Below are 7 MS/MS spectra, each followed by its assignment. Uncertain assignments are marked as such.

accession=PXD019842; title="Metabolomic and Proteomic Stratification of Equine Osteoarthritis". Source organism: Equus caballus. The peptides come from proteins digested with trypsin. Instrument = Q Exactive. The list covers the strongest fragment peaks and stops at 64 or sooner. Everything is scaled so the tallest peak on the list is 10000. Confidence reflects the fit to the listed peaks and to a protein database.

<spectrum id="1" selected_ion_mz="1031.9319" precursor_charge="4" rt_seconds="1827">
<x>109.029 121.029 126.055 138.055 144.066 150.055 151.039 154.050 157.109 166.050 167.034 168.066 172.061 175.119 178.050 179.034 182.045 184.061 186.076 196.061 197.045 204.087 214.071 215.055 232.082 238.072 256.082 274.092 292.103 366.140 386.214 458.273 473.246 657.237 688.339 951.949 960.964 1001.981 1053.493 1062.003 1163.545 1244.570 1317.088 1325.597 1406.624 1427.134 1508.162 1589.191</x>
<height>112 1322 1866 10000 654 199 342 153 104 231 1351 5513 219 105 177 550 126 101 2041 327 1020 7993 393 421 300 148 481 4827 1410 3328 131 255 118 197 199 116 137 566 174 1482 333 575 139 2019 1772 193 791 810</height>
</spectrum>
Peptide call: RNSTLC(cam)NLC(cam)IGSASGPGR with an N-glycan of composition HexNAc4Hex5NeuAc2 (+2204.772 Da) (unlocalised) [high]
Fragment matches:
| m/z | ion |
|---|---|
| 175.12 | y1 |
| 386.21 | y4 |
| 473.25 | y5 |
| 688.34 | y8 |
| 157.11 | y1-H2O |
| 138.06 | ox HexNAc fragment |
| 144.07 | ox HexNAc fragment |
| 168.07 | ox HexNAc-2H2O |
| 186.08 | ox HexNAc-H2O |
| 204.09 | ox HexNAc |
| 274.09 | ox NeuAc-H2O |
| 292.10 | ox NeuAc |
| 366.14 | ox HexHexNAc |
| 657.24 | ox HexHexNAcNeuAc |
| 1062.00 | Y1(2+) |
| 1163.55 | Y2(2+) |
| 1244.57 | Y3(2+) |
| 1325.60 | Y4(2+) |
| 1406.62 | Y5(2+) |

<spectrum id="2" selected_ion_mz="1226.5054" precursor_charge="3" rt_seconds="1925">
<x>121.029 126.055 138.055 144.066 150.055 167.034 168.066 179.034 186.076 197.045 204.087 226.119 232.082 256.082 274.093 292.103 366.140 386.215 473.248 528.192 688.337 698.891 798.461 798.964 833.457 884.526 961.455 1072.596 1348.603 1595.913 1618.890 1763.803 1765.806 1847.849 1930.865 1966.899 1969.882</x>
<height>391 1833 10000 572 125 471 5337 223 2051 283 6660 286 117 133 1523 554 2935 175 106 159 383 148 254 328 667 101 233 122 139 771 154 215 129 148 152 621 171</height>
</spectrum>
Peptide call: NSTLC(cam)NLC(cam)IGSASGPGR and an N-glycan of composition HexNAc4Hex5NeuAc1 (+1913.677 Da), position not fixed by the fragments [high]
Fragment matches:
| m/z | ion |
|---|---|
| 386.22 | y4 |
| 473.25 | y5 |
| 688.34 | y8 |
| 961.46 | y10 |
| 1348.60 | y13 |
| 138.06 | ox HexNAc fragment |
| 144.07 | ox HexNAc fragment |
| 168.07 | ox HexNAc-2H2O |
| 186.08 | ox HexNAc-H2O |
| 204.09 | ox HexNAc |
| 274.09 | ox NeuAc-H2O |
| 292.10 | ox NeuAc |
| 366.14 | ox HexHexNAc |
| 528.19 | ox Hex2HexNAc |
| 1763.80 | Y0 |
| 1966.90 | Y1 |

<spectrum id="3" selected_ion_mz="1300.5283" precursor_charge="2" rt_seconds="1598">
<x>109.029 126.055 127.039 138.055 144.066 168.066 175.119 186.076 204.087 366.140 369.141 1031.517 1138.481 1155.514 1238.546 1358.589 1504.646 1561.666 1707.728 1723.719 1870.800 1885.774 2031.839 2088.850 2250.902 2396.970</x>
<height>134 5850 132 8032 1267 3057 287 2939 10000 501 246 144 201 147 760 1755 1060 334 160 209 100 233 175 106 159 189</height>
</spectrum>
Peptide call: no reliable match

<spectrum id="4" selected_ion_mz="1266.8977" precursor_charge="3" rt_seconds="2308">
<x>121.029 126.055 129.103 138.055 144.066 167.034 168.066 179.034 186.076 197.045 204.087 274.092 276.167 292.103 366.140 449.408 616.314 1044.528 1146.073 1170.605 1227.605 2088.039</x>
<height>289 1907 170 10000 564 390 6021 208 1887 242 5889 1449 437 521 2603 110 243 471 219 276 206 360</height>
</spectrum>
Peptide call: KVC(cam)LDC(cam)PLLAPLNDTR with an N-glycan of about 1914 Da, composition not settled [high]
Fragment matches:
| m/z | ion |
|---|---|
| 276.17 | y2 |
| 616.31 | b5 |
| 1170.61 | b10 |
| 138.06 | ox HexNAc fragment |
| 144.07 | ox HexNAc fragment |
| 168.07 | ox HexNAc-2H2O |
| 186.08 | ox HexNAc-H2O |
| 204.09 | ox HexNAc |
| 274.09 | ox NeuAc-H2O |
| 292.10 | ox NeuAc |
| 366.14 | ox HexHexNAc |
| 1044.53 | Y1(2+) |
| 1146.07 | Y2(2+) |
| 2088.04 | Y1 |

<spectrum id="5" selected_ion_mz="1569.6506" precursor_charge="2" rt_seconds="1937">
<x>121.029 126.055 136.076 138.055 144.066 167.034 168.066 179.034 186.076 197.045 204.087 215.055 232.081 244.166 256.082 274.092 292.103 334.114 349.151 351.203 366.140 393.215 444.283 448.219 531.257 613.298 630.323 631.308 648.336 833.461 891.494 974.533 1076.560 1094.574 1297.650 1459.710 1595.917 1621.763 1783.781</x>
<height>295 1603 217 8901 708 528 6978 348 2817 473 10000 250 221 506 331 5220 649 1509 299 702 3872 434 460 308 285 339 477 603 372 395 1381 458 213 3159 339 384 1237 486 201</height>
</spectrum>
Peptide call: YAN(HexNAc5Hex4NeuAc2)VSLPK via the M+1 peak [high]
Modified residues: an N-glycan of composition HexNAc5Hex4NeuAc2 on N3
Calculated mass: 3136.2852 Da
Explained intensity: 83%
Order not shown by the fragments: Y1-N3, S5-L6, P7-K8
Fragment matches:
| m/z | ion |
|---|---|
| 244.17 | y2 |
| 444.28 | y4 |
| 349.15 | b3 |
| 448.22 | b4 |
| 648.34 | b6 |
| 630.32 | b6-H2O |
| 631.31 | b6-NH3 |
| 138.06 | ox HexNAc fragment |
| 144.07 | ox HexNAc fragment |
| 168.07 | ox HexNAc-2H2O |
| 186.08 | ox HexNAc-H2O |
| 204.09 | ox HexNAc |
| 274.09 | ox NeuAc-H2O |
| 292.10 | ox NeuAc |
| 366.14 | ox HexHexNAc |
| 891.49 | Y0 |
| 1094.57 | Y1 |
| 1297.65 | Y2 |
| 1459.71 | Y3 |
| 1621.76 | Y4 |
| 136.08 | imm Y |

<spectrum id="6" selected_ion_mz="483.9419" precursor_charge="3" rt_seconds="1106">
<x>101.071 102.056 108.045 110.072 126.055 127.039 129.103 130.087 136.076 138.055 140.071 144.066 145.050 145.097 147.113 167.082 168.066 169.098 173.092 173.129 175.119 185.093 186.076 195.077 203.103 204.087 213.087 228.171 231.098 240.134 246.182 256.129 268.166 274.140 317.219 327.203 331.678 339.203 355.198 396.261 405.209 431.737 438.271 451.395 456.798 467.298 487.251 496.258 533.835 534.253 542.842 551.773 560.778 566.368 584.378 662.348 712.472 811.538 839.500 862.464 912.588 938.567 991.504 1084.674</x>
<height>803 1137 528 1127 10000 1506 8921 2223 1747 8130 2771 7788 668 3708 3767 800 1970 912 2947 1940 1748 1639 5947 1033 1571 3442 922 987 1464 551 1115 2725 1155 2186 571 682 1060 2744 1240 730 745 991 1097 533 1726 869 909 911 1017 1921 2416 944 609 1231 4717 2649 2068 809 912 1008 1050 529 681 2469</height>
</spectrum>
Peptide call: TATVKPAVAVK plus O-linked sugar of composition HexNAc1Hex1 (+365.132 Da), site not determined [high]
Fragment matches:
| m/z | ion |
|---|---|
| 147.11 | y1 |
| 246.18 | y2 |
| 317.22 | y3 |
| 584.38 | y6 |
| 712.47 | y7 |
| 811.54 | y8 |
| 912.59 | y9 |
| 456.80 | y9(2+) |
| 173.09 | b2 |
| 274.14 | b3 |
| 839.50 | b9 |
| 938.57 | b10 |
| 129.10 | y1-H2O |
| 130.09 | y1-NH3 |
| 228.17 | y2-H2O |
| 256.13 | b3-H2O |
| 355.20 | b4-H2O |
| 145.10 | a2 |
| 138.06 | ox HexNAc fragment |
| 144.07 | ox HexNAc fragment |
| 168.07 | ox HexNAc-2H2O |
| 186.08 | ox HexNAc-H2O |
| 204.09 | ox HexNAc |
| 542.84 | Y0(2+) |
| 1084.67 | Y0 |
| 169.10 | int PA |
| 268.17 | int PAV |
| 339.20 | int PAVA |
| 396.26 | int VKPA |
| 438.27 | int PAVAV |

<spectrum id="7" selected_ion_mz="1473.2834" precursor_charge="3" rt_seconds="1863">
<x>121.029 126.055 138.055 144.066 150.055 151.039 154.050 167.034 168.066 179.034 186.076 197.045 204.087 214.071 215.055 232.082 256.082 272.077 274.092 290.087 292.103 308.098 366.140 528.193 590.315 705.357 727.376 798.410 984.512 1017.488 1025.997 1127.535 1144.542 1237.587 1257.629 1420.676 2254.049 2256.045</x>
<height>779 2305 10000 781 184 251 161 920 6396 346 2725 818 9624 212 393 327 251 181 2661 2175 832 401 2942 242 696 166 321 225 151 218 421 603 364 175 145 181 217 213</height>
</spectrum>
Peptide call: SSLNQTYIC(cam)SVAHPASSTK carrying about 2367 Da of N-glycan of unsettled composition [high]
Fragment matches:
| m/z | ion |
|---|---|
| 590.32 | y6 |
| 727.38 | y7 |
| 798.41 | y8 |
| 984.51 | y10 |
| 1144.54 | y11 |
| 1257.63 | y12 |
| 1420.68 | y13 |
| 138.06 | ox HexNAc fragment |
| 144.07 | ox HexNAc fragment |
| 168.07 | ox HexNAc-2H2O |
| 186.08 | ox HexNAc-H2O |
| 204.09 | ox HexNAc |
| 274.09 | ox NeuAc-H2O |
| 292.10 | ox NeuAc |
| 366.14 | ox HexHexNAc |
| 528.19 | ox Hex2HexNAc |
| 1026.00 | Y0(2+) |
| 2254.05 | Y1 |